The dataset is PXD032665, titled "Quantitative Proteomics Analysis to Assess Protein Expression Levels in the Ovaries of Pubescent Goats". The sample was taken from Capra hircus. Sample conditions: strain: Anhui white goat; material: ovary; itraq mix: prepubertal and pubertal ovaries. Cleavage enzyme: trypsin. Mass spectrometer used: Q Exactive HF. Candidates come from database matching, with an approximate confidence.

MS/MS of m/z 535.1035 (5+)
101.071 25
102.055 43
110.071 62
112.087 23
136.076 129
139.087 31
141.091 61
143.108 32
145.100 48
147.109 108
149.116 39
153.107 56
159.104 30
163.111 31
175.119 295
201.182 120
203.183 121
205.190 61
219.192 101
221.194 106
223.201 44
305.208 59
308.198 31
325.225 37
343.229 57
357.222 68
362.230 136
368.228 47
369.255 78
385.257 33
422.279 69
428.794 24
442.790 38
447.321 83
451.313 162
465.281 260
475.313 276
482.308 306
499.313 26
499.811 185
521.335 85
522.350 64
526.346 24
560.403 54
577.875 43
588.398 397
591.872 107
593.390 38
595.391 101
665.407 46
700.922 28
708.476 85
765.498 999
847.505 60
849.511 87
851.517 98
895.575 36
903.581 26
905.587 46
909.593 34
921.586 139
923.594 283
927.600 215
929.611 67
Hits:
1) [iTRAQ8plex]-K[iTRAQ8plex]FNALFAQGNYSEAAK[iTRAQ8plex], probable, 90%
Chemical formula: C101[13C]21H191N30[15N]3O33
Theoretical neutral mass: 2670.4898 Da
Mass error: -3.2 ppm
Intensity explained: 15%
Bonds covered: 9 of 15
Measured neutral mass: 2670.481 Da
Peak identities: imm Q = 101.071; imm E = 102.055; imm Y = 136.076; tag ion = 305.208; b1^2+ = 369.255; b2^2+ = 442.790; y1 = 451.313; b3^2+ = 499.811; y2 = 522.350; b5^2+ = 591.872; y3 = 593.390; b6^2+ = 665.407; b7^2+ = 700.922